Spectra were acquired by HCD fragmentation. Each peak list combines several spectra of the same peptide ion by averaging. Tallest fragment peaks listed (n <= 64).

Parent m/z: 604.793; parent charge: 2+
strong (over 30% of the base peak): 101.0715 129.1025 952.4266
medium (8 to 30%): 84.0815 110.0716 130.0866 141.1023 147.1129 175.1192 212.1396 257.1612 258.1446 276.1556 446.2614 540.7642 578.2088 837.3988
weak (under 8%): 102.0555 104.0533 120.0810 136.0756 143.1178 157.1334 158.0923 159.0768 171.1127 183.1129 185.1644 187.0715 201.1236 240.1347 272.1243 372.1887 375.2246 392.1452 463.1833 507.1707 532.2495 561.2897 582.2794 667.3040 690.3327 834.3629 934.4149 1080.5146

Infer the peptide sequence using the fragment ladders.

Charge 2+ and m/z 604.793 put the neutral mass of the precursor at 1207.571 Da.

Here is the y series, read from the C-terminus and starting from water plus a proton (19.018):
y1 147.1129: +128.0951 = K
y2 276.1556: +129.0427 = E
y3 375.2246: +99.0690 = V
y4 446.2614: +71.0368 = A
y5 561.2897: +115.0283 = D
y6 690.3327: +129.0430 = E
y7 837.3988: +147.0661 = F
y8 952.4266: +115.0278 = D
y9 1080.5146: +128.0880 = K
From the end of the y ladder to the whole peptide (MH+): 128.06 = maybe Q, or A + G; order not shown

b series, reading in from the N-terminus, initial value a proton (1.007):
b2 257.1612: +256.1539 = maybe K + Q; order not shown
b3 372.1887: +115.0275 = D
b(n) 834.3629: +462.1742 = an unread stretch
What is left from the last b ion to MH+ less water: 356.21 = an unread stretch

What the steps support is [128.06]KDFEDAVEK; they leave the rest open.

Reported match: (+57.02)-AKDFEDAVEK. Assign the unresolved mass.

(+57.02)-A accounts for the 128.06 gap (calc. 128.059).
The peptide's calculated mass is 1207.572 Da.

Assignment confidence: 0.99
Peak assignments: 147.11 is y1, 276.16 is y2, 375.22 is y3, 446.26 is y4, 561.29 is y5, 690.33 is y6, 837.40 is y7, 952.43 is y8, 1080.51 is y9, 540.76 is y9^2, 257.16 is b2, 372.19 is b3, 834.36 is b7, 129.10 is y1-H2O, 130.09 is y1-NH3, 258.14 is y2-H2O, 934.41 is y8-H2O, 532.25 is y9-NH3^2, 240.13 is b2-NH3, 101.07 is a1, 143.12 is internal AV-CO, 159.08 is internal DA-CO, 171.11 is internal AV, 187.07 is internal DA, 392.15 is internal DFE, 463.18 is internal FEDA, 507.17 is internal DFED, 84.08 is imm(K-NH3), 102.06 is imm(E), 120.08 is imm(F)